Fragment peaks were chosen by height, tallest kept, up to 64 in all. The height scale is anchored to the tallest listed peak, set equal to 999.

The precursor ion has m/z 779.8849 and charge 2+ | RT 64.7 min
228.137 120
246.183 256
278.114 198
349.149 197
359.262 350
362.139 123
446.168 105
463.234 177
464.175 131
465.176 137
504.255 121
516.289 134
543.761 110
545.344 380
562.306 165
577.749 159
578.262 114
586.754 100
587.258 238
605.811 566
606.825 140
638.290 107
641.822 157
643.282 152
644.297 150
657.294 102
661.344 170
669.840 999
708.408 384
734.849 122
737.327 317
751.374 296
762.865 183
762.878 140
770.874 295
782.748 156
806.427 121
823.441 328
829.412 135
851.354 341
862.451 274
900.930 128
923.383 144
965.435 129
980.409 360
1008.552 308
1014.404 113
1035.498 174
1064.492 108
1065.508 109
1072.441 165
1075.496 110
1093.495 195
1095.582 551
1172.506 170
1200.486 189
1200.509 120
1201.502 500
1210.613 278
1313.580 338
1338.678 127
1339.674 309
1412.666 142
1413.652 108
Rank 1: GYGADSGKDYWLVK, 0.99
PTMs: none
Error: +5.7 ppm
Bonds covered: 12 of 13
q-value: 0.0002
Measured neutral mass: 1557.755 Da
Fragment assignments: y12++ = 669.840, y10++ = 605.811, y9+ = 1095.582, y5+ = 708.408, y4+ = 545.344, y3+ = 359.262, b9+ = 851.354, b12+ = 1313.580, y6+ = 823.441, y8+ = 1008.552, y13++ = 751.374, parent-H2O++ = 770.874, y10+ = 1210.613, y2+ = 246.183, b3+ = 278.114, b4+ = 349.149, b11+ = 1200.486, internal-YWL = 463.234, a11+ = 1172.506, internal-YWLV = 562.306, b13+ = 1412.666, internal-DYW = 465.176, b5+ = 464.175, y12+ = 1338.678, internal-DYWL = 578.262, b10+ = 1014.404, b5-H2O+ = 446.168, b12++ = 657.294

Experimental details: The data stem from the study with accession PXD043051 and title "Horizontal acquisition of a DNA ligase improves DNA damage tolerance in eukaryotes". Source species: Adineta vaga. The sample: material: whole animal soluble protein extract. The protein sample was treated with trypsin for digestion. Acquisition instrument: timsTOF Pro.